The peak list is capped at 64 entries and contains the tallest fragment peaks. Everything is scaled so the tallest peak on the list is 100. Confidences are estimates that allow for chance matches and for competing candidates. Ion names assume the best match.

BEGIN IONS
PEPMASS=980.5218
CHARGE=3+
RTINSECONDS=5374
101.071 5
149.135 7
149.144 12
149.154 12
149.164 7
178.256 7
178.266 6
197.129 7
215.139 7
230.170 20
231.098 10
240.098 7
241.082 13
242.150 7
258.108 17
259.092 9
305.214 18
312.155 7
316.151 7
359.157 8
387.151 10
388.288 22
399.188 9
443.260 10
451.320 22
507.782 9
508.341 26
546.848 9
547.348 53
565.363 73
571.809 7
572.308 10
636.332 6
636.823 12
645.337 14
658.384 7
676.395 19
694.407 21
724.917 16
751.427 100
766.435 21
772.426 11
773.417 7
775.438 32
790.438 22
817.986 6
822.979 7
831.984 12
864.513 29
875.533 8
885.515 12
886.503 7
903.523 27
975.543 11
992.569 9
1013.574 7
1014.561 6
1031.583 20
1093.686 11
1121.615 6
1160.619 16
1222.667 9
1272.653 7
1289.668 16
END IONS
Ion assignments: 101.071 (immonium Q), 197.129 (int(LT-H2O)), 215.139 (int(LT)), 231.098 (int(TE)), 240.098 (int(QE-H2O)), 241.082 (int(EE-H2O)), 242.150 (int(LQ)), 258.108 (int(QE)), 259.092 (int(EE)), 305.214 (tag ion), 316.151 (int(ISD)), 359.157 (int(TEQ)), 387.151 (int(QEE)), 443.260 (b5-H2O(2+)), 451.320 (y1), 507.782 (b6-NH3(2+)), 508.341 (y2), 565.363 (y3), 571.809 (b7-H2O(2+)), 572.308 (b7-NH3(2+)), 636.332 (b8-H2O(2+)), 636.823 (b8-NH3(2+)), 645.337 (b8(2+)), 658.384 (b3-H2O), 676.395 (b3), 694.407 (y4), 751.427 (y5), 772.426 (b4-H2O), 773.417 (b4-NH3), 790.438 (b4), 864.513 (y6), 875.533 (a5), 885.515 (b5-H2O), 886.503 (b5-NH3), 903.523 (b5), 975.543 (y7-NH3), 992.569 (y7), 1013.574 (b6-H2O), 1014.561 (b6-NH3), 1031.583 (b6), 1121.615 (y8), 1160.619 (b7), 1222.667 (y9), 1289.668 (b8)
Match: ENK[TMTpro]NLQEEISDLTEQLGEGGK[TMTpro] (high)
Modified residues: a TMTpro tag on K3 and a TMTpro tag on K21; Molecular formula: C112[13C]14H209N29[15N]4O46; Calculated monoisotopic mass: 2938.5381 Da; Matched intensity: 71%; Organism: Mus musculus; Precursor neutral mass: 2938.544 Da; Order taken from the database: E1-K3, I9-L12

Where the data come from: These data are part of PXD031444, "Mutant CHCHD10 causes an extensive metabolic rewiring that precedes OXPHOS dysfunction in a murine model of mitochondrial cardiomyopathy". The sample was taken from Mus musculus. Sample details: material: heart. The peptides result from digestion with trypsin. For these measurements the instrument was Orbitrap Fusion Lumos and fragmentation was done by HCD.